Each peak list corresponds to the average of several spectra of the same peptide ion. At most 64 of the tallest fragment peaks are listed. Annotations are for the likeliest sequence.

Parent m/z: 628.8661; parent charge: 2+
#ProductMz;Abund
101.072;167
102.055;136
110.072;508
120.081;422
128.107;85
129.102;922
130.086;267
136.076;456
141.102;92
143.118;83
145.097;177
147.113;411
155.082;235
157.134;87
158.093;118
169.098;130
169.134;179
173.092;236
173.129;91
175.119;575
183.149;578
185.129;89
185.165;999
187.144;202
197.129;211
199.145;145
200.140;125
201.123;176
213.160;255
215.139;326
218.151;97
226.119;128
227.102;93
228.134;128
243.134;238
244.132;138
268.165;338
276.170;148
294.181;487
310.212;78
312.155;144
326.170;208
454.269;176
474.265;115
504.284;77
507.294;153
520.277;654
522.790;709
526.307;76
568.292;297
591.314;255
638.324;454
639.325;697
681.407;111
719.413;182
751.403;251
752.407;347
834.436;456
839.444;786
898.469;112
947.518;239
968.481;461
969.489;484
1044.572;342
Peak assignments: y1 147.113; y2 294.181; y4 520.277; y5 591.314; y6 719.413; y7 834.436; y8 947.518; y8^2 474.265; y9 1044.572; y9^2 522.790; b2 213.160; b3 310.212; y1-H2O 129.102; y1-NH3 130.086; y2-H2O 276.170; a2 185.165; int. PLD 326.170; int. PLDK 454.269; imm(E) 102.055; imm(F) 120.081
Match: VIPLDKAPEFK (prob. 0.99)
Modified residues: none; Chemical formula: C60H97N13O16; Monoisotopic mass: 1255.7176 Da; Intensity explained: 41%; Protein's organism: Escherichia coli; Order not shown by the fragments: V1-I2, P8-E9

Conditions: Sample source (organism): Escherichia coli. Fragmentation technique: HCD.